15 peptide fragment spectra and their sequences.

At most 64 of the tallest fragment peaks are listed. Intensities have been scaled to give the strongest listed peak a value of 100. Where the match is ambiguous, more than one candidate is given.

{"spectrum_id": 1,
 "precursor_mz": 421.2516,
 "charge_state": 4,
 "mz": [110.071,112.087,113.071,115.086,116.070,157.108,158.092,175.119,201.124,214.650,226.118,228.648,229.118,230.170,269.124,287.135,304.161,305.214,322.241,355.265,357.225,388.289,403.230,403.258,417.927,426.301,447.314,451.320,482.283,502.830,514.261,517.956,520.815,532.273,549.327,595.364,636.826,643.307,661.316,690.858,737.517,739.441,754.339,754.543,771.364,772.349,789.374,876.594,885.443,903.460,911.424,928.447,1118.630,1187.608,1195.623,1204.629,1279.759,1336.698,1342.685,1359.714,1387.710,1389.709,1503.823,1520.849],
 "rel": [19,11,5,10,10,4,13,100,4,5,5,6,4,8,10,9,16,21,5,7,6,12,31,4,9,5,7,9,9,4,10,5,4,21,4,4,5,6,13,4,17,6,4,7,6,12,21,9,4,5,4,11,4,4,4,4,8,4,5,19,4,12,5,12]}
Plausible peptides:
1. (+304.21)-K(+304.21)RQEEVER (confident, 99%)
Protein match: Cell division cycle and apoptosis regulator protein 1 (Ccar1, Q8CH18) | Protein positions: 704-711 | Observed mass: 1680.977 Da
What each peak is:
mz,ion
112.087,imm. R-NH3
157.108,y1-H2O
158.092,y1-NH3
175.119,y1
201.124,int. EV-CO
229.118,int. EV
287.135,y2-NH3
304.161,y2
305.214,cleaved tag
403.230,y3
447.314,b2++
502.830,b3-NH3++
514.261,y4-H2O
532.273,y4
643.307,y5-H2O
661.316,y5
737.517,b1
771.364,y6-H2O
772.349,y6-NH3
789.374,y6
876.594,b2-NH3
928.447,y7-NH3
1279.759,b5

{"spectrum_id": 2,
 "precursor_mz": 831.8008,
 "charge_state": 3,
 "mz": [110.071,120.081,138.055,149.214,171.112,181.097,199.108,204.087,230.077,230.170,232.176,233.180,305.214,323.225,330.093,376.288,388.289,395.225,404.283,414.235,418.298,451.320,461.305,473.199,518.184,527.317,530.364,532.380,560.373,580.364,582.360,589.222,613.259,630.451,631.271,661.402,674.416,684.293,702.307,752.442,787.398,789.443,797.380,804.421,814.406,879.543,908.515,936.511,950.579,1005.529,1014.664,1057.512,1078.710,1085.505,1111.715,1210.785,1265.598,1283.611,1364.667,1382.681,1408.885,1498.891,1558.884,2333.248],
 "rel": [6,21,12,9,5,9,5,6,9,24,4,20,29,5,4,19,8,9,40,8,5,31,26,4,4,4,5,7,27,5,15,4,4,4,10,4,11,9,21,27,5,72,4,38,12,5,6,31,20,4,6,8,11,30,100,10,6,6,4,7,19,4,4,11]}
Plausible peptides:
1. [+304.2071]-VGVNDFC[+45.9877]PTVPK[+304.2071]MK[+304.2071] (probable, 90%)
Protein match: Asporin (Aspn, Q99MQ4) | Protein positions: 320-333 | Observed mass: 2492.381 Da
What each peak is:
mz,ion
120.081,imm. F
171.112,int. PT-CO
181.097,int. PT-H2O
199.108,int. PT
230.077,int. ND
305.214,cleaved tag
376.288,a1
404.283,b1
451.320,y1
461.305,b2
530.364,int. PK[+304.2071]
532.380,a3
560.373,b3
582.360,y2
661.402,int. PK[+304.2071]M
674.416,b4
789.443,b5
908.515,a6
936.511,b6
1014.664,y3
1057.512,a7
1085.505,b7
1111.715,y4
1210.785,y5
1265.598,b9-H2O
1283.611,b9
1364.667,b10-H2O
1382.681,b10
1408.885,y7

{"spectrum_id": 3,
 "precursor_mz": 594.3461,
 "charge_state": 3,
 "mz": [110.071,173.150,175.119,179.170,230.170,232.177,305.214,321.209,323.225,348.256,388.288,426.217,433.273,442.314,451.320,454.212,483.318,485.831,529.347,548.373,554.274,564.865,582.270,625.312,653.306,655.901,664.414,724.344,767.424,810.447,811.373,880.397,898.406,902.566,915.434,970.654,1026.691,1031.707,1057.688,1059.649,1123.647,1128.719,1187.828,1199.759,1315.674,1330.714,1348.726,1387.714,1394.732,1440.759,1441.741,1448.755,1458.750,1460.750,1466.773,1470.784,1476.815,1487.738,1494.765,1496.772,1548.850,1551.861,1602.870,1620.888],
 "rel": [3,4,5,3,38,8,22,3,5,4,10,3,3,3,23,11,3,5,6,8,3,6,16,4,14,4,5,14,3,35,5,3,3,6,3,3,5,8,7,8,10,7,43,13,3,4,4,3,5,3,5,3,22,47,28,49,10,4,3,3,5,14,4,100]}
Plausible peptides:
1. [+304.2071]-C[+45.9877]QAASSK[+304.2071]K[+304.2071] (probable, 90%)
Protein match: Optic atrophy 3 protein homolog (Opa3, Q505D7) | Protein positions: 172-179 | Observed mass: 1780.016 Da
What each peak is:
mz,ion
305.214,cleaved tag
426.217,a1
442.314,y2++
451.320,y1
454.212,b1
485.831,y3++
529.347,y4++
554.274,a2
564.865,y5++
582.270,b2
625.312,a3
653.306,b3
655.901,y7-NH3++
664.414,y7++
724.344,b4
811.373,b5
880.397,b6-H2O
898.406,b6
970.654,y3
1057.688,y4
1128.719,y5
1199.759,y6
1330.714,b7

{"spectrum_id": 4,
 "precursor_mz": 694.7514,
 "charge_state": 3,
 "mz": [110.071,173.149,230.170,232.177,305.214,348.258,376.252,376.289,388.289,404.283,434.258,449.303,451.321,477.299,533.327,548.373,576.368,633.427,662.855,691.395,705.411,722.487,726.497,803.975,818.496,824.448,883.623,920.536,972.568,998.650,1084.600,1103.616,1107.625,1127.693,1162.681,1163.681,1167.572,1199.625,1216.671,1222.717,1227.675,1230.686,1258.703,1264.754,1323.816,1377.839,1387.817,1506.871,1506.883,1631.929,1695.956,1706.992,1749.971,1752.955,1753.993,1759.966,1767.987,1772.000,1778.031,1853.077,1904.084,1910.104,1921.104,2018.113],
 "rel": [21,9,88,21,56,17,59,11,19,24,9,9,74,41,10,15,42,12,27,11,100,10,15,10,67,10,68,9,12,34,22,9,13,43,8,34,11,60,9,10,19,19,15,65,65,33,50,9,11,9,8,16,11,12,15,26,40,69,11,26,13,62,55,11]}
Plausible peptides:
1. (+304.21)-ATVELHEDK(+304.21)K(+304.21) (confident, 99%)
Protein match: [Pyruvate dehydrogenase (acetyl-transferring)] kinase isozyme 3, mitochondrial (Pdk3, Q922H2) | Protein positions: 255-264 | Observed mass: 2081.232 Da
What each peak is:
mz,ion
110.071,imm. H
305.214,cleaved tag
348.258,a1
376.252,b1
449.303,a2
451.321,y1
477.299,b2
548.373,a3
576.368,b3
705.411,b4
818.496,b5
883.623,y2
998.650,y3
1084.600,b7
1127.693,y4
1199.625,b8
1264.754,y5
1377.839,y6
1506.883,y7
1631.929,b9
1706.992,y9

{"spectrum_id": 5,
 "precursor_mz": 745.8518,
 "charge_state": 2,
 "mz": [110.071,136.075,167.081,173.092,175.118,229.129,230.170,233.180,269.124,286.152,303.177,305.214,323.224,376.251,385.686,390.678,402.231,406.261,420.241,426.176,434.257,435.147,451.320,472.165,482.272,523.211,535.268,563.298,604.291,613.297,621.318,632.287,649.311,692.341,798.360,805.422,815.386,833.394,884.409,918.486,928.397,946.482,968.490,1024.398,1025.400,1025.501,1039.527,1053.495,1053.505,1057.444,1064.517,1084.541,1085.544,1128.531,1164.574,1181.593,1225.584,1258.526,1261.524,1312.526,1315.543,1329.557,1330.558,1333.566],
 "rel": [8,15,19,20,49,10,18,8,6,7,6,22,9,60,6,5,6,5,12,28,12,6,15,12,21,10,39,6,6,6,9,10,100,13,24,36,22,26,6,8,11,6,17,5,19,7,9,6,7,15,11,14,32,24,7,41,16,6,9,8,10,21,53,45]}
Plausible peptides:
1. [+304.2071]-EEELYAC[+45.9877]QR (probable, 90%)
Protein match: Transmembrane protein 59 (Tmem59, Q9QY73) | Protein positions: 64-72 | Observed mass: 1489.689 Da
What each peak is:
mz,ion
136.075,imm. Y
175.118,y1
286.152,y2-NH3
303.177,y2
305.214,cleaved tag
406.261,a1
434.257,b1
435.147,y3-NH3
523.211,y4
563.298,b2
692.341,b3
805.422,b4
928.397,y7
968.490,b5
1039.527,b6
1057.444,y8

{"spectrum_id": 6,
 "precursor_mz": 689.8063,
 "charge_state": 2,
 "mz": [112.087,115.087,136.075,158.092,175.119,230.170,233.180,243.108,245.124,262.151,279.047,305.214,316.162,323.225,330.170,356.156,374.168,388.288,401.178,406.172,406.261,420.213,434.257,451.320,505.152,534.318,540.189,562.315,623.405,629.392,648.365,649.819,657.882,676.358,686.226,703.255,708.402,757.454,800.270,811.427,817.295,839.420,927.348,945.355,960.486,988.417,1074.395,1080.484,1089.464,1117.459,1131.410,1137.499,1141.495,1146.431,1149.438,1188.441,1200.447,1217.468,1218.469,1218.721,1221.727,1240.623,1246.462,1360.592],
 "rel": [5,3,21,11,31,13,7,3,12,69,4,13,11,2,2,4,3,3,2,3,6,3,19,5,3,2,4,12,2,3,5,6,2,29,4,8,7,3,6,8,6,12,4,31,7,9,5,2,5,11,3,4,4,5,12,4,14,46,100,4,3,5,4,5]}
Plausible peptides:
1. [+304.2071]-EQNYC[+45.9877]ESR (probable, 90%)
Protein match: Golgi to ER traffic protein 4 homolog (Get4, Q9D1H7) | Protein positions: 156-163 | Observed mass: 1377.598 Da
What each peak is:
mz,ion
112.087,imm. R-NH3
136.075,imm. Y
158.092,y1-NH3
175.119,y1
243.108,int. QN
245.124,y2-NH3
262.151,y2
279.047,int. C[+45.9877]E
305.214,cleaved tag
374.168,y3-NH3
406.172,int. QNY
406.261,a1
434.257,b1
534.318,a2
540.189,y4
562.315,b2
648.365,a3
676.358,b3
686.226,y5-NH3
703.255,y5
800.270,y6-NH3
811.427,a4
817.295,y6
839.420,b4
927.348,y7-H2O
945.355,y7
988.417,b5
1089.464,a6
1117.459,b6

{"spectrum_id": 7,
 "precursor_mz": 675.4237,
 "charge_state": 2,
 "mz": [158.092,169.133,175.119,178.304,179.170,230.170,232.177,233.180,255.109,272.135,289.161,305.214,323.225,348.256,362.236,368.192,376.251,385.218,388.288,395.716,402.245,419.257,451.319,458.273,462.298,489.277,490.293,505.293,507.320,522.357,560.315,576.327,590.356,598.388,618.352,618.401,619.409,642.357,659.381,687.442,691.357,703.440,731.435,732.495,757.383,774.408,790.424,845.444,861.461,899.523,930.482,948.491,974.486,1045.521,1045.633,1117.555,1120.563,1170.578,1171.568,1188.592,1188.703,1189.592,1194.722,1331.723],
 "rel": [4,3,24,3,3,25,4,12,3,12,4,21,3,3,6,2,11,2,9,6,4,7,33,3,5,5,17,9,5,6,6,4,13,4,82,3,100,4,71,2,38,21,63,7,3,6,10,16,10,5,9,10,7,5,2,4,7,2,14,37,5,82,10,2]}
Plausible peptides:
1. (+304.21)-GGAQIPAK(+304.21) (confident, 99%)
Protein match: Ly6/PLAUR domain-containing protein 3 (Lypd3, Q91YK8) | Protein positions: 333-340 | Observed mass: 1348.833 Da
What each peak is:
mz,ion
305.214,cleaved tag
362.236,b1
419.257,b2
451.319,y1
462.298,a3
490.293,b3
522.357,y2
590.356,a4
618.352,b4
619.409,y3
703.440,a5
731.435,b5
732.495,y4
899.523,b7

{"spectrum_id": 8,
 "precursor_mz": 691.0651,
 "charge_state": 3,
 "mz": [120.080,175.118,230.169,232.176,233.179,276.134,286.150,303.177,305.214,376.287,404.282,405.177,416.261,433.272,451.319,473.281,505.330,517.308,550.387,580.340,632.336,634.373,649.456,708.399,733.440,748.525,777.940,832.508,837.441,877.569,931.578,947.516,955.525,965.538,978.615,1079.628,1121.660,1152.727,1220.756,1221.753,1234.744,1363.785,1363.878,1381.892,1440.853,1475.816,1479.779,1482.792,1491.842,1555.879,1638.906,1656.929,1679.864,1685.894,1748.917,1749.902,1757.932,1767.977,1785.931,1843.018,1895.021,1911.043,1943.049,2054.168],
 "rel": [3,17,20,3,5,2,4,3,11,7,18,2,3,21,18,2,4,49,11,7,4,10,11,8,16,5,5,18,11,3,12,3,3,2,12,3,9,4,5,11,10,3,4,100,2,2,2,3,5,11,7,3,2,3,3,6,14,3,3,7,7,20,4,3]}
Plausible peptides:
1. (+304.21)-QFQELGK(+304.21)DTLQR (confident, 99%)
Protein match: Afamin (Afm, O89020) | Protein positions: 418-429 | Observed mass: 2070.173 Da
What each peak is:
mz,ion
120.080,imm. F
175.118,y1
286.150,y2-NH3
303.177,y2
305.214,cleaved tag
405.177,int. FQE
416.261,y3
433.272,b1
517.308,y4
580.340,b2
632.336,y5
708.399,b3
777.940,b8++
837.441,b4
1121.660,y7
1234.744,y8
1363.785,y9
1491.842,y10
1638.906,y11

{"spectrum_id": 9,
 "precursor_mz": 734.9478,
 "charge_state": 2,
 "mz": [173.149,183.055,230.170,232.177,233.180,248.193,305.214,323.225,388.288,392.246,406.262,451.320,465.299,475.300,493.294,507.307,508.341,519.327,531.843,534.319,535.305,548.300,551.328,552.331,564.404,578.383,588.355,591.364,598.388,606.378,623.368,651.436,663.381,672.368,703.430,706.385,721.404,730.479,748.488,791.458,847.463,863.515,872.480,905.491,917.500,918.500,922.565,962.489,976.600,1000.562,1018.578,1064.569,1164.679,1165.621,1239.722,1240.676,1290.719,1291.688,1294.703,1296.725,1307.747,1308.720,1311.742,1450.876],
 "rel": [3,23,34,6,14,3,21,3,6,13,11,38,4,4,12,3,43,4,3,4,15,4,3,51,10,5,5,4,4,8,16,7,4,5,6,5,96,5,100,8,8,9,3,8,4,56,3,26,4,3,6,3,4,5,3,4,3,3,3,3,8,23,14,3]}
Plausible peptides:
1. (+304.21)-STLDPSLK(+304.21) (confident, 99%)
Protein match: Coiled-coil domain-containing protein 134 (Ccdc134, Q8C7V8) | Protein positions: 26-33 | Observed mass: 1467.881 Da
What each peak is:
mz,ion
305.214,cleaved tag
392.246,b1
451.320,y1
465.299,a2
493.294,b2
564.404,y2
578.383,a3
606.378,b3
651.436,y3
721.404,b4
730.479,y4-H2O
748.488,y4
863.515,y5
905.491,b6
976.600,y6
1000.562,b7-H2O
1018.578,b7

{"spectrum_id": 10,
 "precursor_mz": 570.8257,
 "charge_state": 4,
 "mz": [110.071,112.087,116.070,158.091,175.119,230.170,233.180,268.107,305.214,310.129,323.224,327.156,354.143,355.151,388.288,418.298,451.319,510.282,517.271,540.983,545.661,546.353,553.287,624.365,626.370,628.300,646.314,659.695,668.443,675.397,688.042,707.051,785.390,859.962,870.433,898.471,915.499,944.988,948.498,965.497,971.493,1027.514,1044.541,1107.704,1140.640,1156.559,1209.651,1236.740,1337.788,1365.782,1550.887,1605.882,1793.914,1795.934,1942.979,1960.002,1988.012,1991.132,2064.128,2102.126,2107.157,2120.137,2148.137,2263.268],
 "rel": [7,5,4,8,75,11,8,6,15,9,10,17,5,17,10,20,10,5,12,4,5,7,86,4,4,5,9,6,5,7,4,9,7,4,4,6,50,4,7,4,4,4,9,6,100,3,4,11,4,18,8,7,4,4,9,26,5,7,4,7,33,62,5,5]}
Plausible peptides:
1. (+304.21)-LQEK(+304.21)EELRELNDR (confident, 99%)
Observed mass: 2279.274 Da
What each peak is:
mz,ion
112.087,imm. R-NH3
158.091,y1-NH3
175.119,y1
305.214,cleaved tag
418.298,b1
517.271,y4
545.661,b8+++
546.353,b2
626.370,b10+++
628.300,y5-H2O
646.314,y5
675.397,b3
785.390,y6-NH3
898.471,y7-NH3
915.499,y7
1027.514,y8-NH3
1044.541,y8
1107.704,b4
1140.640,prec++
1156.559,y9-NH3
1236.740,b5
1337.788,a6
1365.782,b6
1605.882,y10
1991.132,b11

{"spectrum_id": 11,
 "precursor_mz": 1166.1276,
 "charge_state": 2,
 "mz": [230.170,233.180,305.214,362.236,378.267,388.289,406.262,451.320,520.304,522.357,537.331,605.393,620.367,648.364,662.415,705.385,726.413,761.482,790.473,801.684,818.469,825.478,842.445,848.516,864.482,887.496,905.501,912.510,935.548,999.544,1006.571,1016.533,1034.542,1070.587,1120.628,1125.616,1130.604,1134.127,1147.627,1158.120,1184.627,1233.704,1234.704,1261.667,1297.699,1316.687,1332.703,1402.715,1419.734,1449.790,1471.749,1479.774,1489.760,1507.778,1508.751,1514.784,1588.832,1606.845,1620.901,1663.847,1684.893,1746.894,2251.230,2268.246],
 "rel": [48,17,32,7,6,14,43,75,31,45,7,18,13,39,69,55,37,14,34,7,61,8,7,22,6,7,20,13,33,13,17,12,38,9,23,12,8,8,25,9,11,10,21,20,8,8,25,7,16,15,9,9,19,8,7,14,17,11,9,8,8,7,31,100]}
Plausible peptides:
1. (+304.21)-TNQGISELNASSVGM(+15.99)AK(+304.21) (confident, 99%)
Protein match: Phosphorylase b kinase regulatory subunit alpha, skeletal muscle isoform (Phka1, P18826) | Protein positions: 190-206 | Observed mass: 2330.241 Da
What each peak is:
mz,ion
305.214,cleaved tag
378.267,a1
406.262,b1
451.320,y1
520.304,b2
522.357,y2
605.393,y3-CH4SO
620.367,a3
648.364,b3
662.415,y4-CH4SO
705.385,b4
726.413,y4
761.482,y5-CH4SO
790.473,a5
818.469,b5
825.478,y5
842.445,y14++
848.516,y6-CH4SO
887.496,b6-H2O
905.501,b6
912.510,y6
935.548,y7-CH4SO
999.544,y7
1016.533,b7-H2O
1034.542,b7
1070.587,y8
1120.628,y9-CH4SO
1130.604,b8-NH3
1134.127,prec-CH4SO++
1147.627,b8
1184.627,y9
1233.704,y10-CH4SO
1261.667,b9
1297.699,y10
1332.703,b10
1402.715,b11-NH3
1419.734,b11
1449.790,y12-CH4SO

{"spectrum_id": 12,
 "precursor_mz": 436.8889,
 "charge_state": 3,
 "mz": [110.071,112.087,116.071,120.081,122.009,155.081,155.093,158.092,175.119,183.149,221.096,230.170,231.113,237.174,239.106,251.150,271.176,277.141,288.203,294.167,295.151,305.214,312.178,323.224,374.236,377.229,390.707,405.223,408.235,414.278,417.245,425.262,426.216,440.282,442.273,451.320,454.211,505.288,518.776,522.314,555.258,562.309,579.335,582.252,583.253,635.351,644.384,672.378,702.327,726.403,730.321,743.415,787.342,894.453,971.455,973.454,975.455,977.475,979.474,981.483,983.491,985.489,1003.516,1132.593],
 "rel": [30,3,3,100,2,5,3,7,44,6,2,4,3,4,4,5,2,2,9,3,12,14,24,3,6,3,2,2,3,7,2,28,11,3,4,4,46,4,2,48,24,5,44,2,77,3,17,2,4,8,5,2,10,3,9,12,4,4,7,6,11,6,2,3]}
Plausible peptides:
1. [+304.2071]-C[+45.9877]EFGPLHR (probable, 90%)
Protein match: Integrin alpha-5 (Itga5, P11688) | Protein positions: 925-932 | Observed mass: 1307.645 Da
What each peak is:
mz,ion
110.071,imm. H
112.087,imm. R-NH3
120.081,imm. F
155.081,int. GP
158.092,y1-NH3
175.119,y1
251.150,int. LH
294.167,y2-H2O
295.151,y2-NH3
305.214,cleaved tag
312.178,y2
405.223,int. GPLH
408.235,y3-NH3
425.262,y3
426.216,a1
454.211,b1
505.288,y4-NH3
522.314,y4
555.258,a2
562.309,y5-NH3
579.335,y5
583.253,b2
702.327,a3
726.403,y6
730.321,b3
787.342,b4
979.474,b6-H2O

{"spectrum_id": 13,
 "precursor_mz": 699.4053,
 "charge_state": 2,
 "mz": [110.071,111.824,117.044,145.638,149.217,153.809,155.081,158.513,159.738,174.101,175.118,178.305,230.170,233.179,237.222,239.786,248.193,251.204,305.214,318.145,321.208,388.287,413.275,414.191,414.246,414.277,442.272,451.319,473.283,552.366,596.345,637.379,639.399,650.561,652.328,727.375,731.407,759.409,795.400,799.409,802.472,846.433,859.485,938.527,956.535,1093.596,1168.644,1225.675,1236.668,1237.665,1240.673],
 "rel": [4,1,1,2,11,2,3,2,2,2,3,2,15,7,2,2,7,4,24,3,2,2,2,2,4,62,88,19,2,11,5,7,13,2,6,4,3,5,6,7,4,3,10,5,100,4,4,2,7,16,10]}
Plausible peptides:
1. (+304.21)-HPGYSTK(+304.21) (confident, 99%)
Protein match: Kallikrein-7 (Klk7, Q91VE3) | Protein positions: 97-103 | Observed mass: 1396.796 Da
What each peak is:
mz,ion
110.071,imm. H
155.081,int. PG
305.214,cleaved tag
318.145,int. PGY
414.277,a1
442.272,b1
451.319,y1
552.366,y2
596.345,b3
639.399,y3
759.409,b4
846.433,b5
859.485,y5
938.527,y6-H2O
956.535,y6

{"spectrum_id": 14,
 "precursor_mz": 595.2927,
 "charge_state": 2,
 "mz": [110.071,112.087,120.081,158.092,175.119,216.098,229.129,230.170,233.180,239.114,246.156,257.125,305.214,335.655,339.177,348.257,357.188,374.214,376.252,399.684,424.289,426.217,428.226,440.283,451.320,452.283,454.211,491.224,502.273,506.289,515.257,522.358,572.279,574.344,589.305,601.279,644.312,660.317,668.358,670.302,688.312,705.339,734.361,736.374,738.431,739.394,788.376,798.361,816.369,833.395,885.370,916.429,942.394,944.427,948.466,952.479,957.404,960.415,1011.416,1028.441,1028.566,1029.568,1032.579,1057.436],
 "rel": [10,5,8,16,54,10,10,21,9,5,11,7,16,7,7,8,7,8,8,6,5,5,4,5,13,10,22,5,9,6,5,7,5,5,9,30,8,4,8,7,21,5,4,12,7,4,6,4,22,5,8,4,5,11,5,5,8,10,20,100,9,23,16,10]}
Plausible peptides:
1. [+304.2071]-C[+45.9877]FSQQAR (probable, 90%)
Protein match: Gamma-butyrobetaine dioxygenase (Bbox1, Q924Y0) | Protein positions: 95-101 | Observed mass: 1188.571 Da
What each peak is:
mz,ion
112.087,imm. R-NH3
120.081,imm. F
158.092,y1-NH3
175.119,y1
229.129,y2-NH3
246.156,y2
305.214,cleaved tag
357.188,y3-NH3
374.214,y3
426.217,a1
454.211,b1
491.224,int. FSQQ
502.273,y4
572.279,y5-NH3
589.305,y5
601.279,b2
660.317,a3
670.302,b3-H2O
688.312,b3
736.374,y6
788.376,a4
798.361,b4-H2O
816.369,b4
916.429,a5
944.427,b5

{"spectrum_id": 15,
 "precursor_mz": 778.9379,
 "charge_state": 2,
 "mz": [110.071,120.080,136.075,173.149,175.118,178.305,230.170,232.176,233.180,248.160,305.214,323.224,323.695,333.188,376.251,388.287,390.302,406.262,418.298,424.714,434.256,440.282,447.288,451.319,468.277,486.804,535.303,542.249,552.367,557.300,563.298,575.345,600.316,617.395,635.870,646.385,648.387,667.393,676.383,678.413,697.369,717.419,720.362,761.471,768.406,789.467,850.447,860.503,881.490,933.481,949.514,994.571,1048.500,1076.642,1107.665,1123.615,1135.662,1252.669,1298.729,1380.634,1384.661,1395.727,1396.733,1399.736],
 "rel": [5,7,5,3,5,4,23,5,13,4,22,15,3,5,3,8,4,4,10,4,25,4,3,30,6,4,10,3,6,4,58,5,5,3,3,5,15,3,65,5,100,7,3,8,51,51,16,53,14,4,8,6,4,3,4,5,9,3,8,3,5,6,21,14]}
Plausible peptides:
1. [+304.2071]-EEIIAPC[+45.9877]K[+304.2071] (probable, 90%)
Protein match: Rho-associated protein kinase 2 (Rock2, P70336) | Protein positions: 1309-1316 | Observed mass: 1555.861 Da
What each peak is:
mz,ion
305.214,cleaved tag
406.262,a1
434.256,b1
451.319,y1
535.303,a2
563.298,b2
600.316,y2
648.387,a3
676.383,b3
697.369,y3
761.471,a4
768.406,y4
789.467,b4
860.503,b5
881.490,y5
994.571,y6
1123.615,y7

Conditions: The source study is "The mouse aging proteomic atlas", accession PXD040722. The sample was prepared from Mus musculus. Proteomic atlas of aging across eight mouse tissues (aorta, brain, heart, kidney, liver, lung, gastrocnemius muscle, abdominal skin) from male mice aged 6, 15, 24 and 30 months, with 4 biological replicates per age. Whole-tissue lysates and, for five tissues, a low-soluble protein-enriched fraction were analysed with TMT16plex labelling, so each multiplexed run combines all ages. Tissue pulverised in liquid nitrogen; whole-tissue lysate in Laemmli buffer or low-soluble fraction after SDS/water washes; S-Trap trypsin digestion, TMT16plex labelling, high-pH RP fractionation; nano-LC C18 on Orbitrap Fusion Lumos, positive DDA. Digestion: trypsin. Data were collected on Orbitrap Fusion Lumos.